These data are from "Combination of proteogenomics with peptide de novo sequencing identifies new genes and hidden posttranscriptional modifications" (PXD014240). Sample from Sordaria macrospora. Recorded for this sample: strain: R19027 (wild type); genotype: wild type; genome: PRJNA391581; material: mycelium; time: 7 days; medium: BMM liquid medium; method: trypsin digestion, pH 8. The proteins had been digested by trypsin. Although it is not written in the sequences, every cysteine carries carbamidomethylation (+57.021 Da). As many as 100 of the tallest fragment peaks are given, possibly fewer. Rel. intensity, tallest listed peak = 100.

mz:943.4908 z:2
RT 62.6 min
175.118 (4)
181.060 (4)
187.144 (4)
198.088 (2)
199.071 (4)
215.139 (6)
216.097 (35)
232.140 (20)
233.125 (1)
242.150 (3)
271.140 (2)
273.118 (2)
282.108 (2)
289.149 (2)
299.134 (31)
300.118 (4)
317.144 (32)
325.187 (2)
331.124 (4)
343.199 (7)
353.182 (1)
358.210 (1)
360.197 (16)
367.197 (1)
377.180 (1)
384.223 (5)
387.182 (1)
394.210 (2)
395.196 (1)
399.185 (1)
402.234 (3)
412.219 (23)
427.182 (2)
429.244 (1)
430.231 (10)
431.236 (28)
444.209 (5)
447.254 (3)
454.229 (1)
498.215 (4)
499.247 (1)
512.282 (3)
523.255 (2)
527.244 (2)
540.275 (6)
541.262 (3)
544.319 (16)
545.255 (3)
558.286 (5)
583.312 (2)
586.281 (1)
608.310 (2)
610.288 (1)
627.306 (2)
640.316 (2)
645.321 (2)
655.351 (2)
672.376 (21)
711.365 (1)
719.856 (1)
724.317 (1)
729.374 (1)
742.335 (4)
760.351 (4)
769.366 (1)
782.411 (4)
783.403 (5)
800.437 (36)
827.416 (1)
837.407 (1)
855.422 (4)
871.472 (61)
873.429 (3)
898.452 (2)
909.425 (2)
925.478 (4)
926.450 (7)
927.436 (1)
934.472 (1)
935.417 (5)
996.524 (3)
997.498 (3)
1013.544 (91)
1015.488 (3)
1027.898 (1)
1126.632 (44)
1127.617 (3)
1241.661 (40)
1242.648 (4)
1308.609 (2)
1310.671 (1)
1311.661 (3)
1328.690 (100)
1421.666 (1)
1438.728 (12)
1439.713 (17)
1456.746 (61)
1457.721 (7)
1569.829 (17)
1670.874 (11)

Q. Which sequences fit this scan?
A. {"SQTLQSDLAAAQQLAQGR": "confident"}

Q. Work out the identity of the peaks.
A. y1 = 175.118; y2 = 232.140; y3 = 360.197; y4 = 431.236; y5 = 544.319; y6 = 672.376; y7 = 800.437; y8 = 871.472; y10 = 1013.544; y11 = 1126.632; y12 = 1241.661; y13 = 1328.690; y14 = 1456.746; y15 = 1569.829; y16 = 1670.874; b2 = 216.097; b3 = 317.144; b4 = 430.231; b5 = 558.286; b6 = 645.321; b7 = 760.351; b8 = 873.429; y6-NH3 = 655.351; y7-NH3 = 783.403; y9-NH3 = 925.478; y10-NH3 = 996.524; y13-H2O = 1310.671; y13-NH3 = 1311.661; y14-NH3 = 1439.713; b2-H2O = 198.088; b2-NH3 = 199.071; b3-H2O = 299.134; b3-NH3 = 300.118; b4-H2O = 412.219; b5-H2O = 540.275; b5-NH3 = 541.262; b6-H2O = 627.306; b7-H2O = 742.335; b8-H2O = 855.422; b9-H2O = 926.450; b9-NH3 = 927.436; b10-H2O = 997.498; a3 = 289.149; a4 = 402.234; parent-H2O^2+ = 934.472; int. TL-CO = 187.144; int. TL = 215.139; int. LQ = 242.150; int. AAQ = 271.140; int. QTL-H2O = 325.187; int. QSD = 331.124; int. QTL = 343.199; int. LQSD = 444.209

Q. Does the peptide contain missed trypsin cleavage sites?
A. The peptide contains none.

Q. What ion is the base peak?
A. m/z 1328.690 represents y13, namely the last 13 residues (SDLAAAQQLAQGR), charge 1+.